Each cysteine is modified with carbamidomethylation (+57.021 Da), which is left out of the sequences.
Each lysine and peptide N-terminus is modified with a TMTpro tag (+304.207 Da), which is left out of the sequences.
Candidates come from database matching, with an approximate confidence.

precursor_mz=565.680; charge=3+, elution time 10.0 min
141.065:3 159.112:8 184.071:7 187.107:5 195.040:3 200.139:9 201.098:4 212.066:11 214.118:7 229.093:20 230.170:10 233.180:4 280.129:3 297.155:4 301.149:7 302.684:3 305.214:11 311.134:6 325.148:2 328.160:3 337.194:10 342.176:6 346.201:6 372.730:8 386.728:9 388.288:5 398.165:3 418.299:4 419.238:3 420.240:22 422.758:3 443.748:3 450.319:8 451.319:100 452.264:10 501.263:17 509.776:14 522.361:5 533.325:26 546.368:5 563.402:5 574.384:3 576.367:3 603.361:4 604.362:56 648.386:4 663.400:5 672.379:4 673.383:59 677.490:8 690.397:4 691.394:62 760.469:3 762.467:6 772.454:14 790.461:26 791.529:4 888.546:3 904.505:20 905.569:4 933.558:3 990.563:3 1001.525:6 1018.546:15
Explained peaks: [(451.319, "y1 +K"), (677.490, "y3 +LL"), (791.529, "y4 +N"), (905.569, "y5 +N"), (420.240, "b1 +D"), (533.325, "b2 +L"), (604.362, "b3 +A"), (691.394, "b4 +S"), (790.461, "b5 +V"), (904.505, "b6 +N"), (1018.546, "b7 +N"), (888.546, "y5-17"), (673.383, "b4-18"), (772.454, "b5-18"), (1001.525, "b7-17"), (576.367, "a3"), (663.400, "a4"), (762.467, "a5"), (159.112, "internal SV-28"), (187.107, "internal SV"), (201.098, "internal NN-28"), (214.118, "internal VN"), (229.093, "internal NN"), (301.149, "internal SVN"), (328.160, "internal VNN"), (342.176, "internal NNL"), (305.214, "cleaved tag")]
Possible peptides:
* DLASVNNLLK, probability 0.99
Elemental formula: C63[13C]14H133N15[15N]4O22 | Calculated mass: 1694.0224 Da | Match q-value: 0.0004 | From protein: Spectrin alpha chain, non-erythrocytic 1 (SPTAN1, Q13813) | Taxon: Homo sapiens | Measured neutral mass: 1694.018 Da | Order not fixed by the main ion series: none

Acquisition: Sample origin: Homo sapiens. Recorded for this sample: run type: fraction series; material: spinal cord tissue; extract: high-pH reversed-phase peptide fraction; fraction: 23. Peptides were produced with trypsin as the protease. Instrument used: Orbitrap Astral. Fragmentation used: HCD.